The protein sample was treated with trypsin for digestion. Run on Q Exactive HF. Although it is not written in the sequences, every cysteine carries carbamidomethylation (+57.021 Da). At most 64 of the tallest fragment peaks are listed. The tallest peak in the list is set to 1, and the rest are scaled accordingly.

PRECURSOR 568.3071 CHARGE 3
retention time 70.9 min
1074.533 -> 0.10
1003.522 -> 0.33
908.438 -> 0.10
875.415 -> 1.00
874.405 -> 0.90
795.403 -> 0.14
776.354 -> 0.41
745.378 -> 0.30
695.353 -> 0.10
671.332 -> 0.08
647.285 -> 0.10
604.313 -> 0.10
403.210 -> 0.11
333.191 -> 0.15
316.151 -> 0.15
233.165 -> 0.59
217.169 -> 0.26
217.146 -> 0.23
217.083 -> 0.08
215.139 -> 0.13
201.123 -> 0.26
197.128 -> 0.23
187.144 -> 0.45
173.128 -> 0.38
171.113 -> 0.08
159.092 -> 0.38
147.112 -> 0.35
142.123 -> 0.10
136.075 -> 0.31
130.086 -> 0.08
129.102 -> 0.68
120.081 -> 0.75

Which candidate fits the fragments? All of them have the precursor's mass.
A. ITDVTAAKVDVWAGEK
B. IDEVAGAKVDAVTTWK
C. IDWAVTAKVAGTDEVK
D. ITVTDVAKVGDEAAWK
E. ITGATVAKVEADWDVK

D
For the b and y ions, the match counts are 3 for A, 3 for B, 2 for C, 9 for D and 3 for E.

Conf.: 0.99
What each peak is:
m/z 129.102: y1-H2O
m/z 130.086: y1-NH3
m/z 147.112: y1
m/z 159.092: immonium W
m/z 171.113: VA internal
m/z 173.128: TV-CO internal
m/z 187.144: a2
m/z 197.128: b2-H2O
m/z 201.123: TV internal
m/z 215.139: b2
m/z 217.083: TD internal
m/z 316.151: VTD internal
m/z 333.191: y2
m/z 604.313: y5
m/z 695.353: y13++
m/z 776.354: y7
m/z 795.403: y15++
m/z 875.415: y8
m/z 1003.522: y9